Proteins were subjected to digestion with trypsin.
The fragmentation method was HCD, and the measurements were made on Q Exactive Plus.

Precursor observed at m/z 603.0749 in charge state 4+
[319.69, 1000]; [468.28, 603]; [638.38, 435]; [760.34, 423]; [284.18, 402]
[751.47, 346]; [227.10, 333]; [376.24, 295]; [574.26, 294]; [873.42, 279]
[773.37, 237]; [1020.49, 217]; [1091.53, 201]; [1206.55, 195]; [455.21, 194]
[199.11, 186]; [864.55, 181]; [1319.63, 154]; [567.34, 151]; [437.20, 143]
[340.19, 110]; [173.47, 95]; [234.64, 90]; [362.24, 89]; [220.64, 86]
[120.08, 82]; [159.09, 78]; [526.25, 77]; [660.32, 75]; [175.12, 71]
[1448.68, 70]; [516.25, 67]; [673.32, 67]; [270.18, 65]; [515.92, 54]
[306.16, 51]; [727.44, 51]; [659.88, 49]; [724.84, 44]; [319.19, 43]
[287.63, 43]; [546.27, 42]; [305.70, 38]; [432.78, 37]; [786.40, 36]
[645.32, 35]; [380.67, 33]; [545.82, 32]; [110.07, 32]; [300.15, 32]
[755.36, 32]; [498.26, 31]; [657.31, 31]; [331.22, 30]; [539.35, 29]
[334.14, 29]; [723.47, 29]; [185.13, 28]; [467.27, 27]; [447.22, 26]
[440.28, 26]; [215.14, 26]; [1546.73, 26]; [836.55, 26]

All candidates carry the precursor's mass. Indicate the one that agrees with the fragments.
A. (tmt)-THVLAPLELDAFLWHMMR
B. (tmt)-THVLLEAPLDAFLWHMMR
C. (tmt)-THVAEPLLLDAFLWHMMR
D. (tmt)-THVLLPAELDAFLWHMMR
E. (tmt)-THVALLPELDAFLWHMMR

E, sequence (tmt)-THVALLPELDAFLWHMMR. Count of matched b and y ions: 25 for A, 21 for B, 23 for C, 23 for D and 31 for E.

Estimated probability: 99%
Explained peaks:
- 110.07: imm(H)
- 120.08: imm(F)
- 159.09: imm(W)
- 175.12: y1
- 185.13: int(AL)
- 199.11: int(PE-CO)
- 227.10: int(PE)
- 234.64: b2 2+
- 284.18: b3 2+
- 287.63: y4 2+
- 300.15: int(LDA)
- 306.16: y2
- 319.69: b4 2+
- 331.22: b1
- 334.14: int(DAF)
- 340.19: int(LPE)
- 376.24: b5 2+
- 380.67: y5 2+
- 432.78: b6 2+
- 437.20: y3
- 440.28: a2
- 447.22: int(LDAF)
- 455.21: int(PELD)
- 468.28: b2
- 515.92: y12 3+
- 516.25: y12 3+ isotope
- 526.25: int(PELDA)
- 539.35: a3
- 545.82: b8 2+
- 546.27: y8 2+
- 567.34: b3
- 574.26: y4
- 638.38: b4
- 659.88: b10 2+
- 660.32: y10 2+
- 673.32: int(PELDAF)
- 723.47: a5
- 724.84: y11 2+
- 751.47: b5
- 760.34: y5
- 773.37: y12 2+
- 836.55: a6
- 864.55: b6
- 873.42: y6
- 1020.49: y7
- 1091.53: y8
- 1206.55: y9
- 1319.63: y10
- 1448.68: y11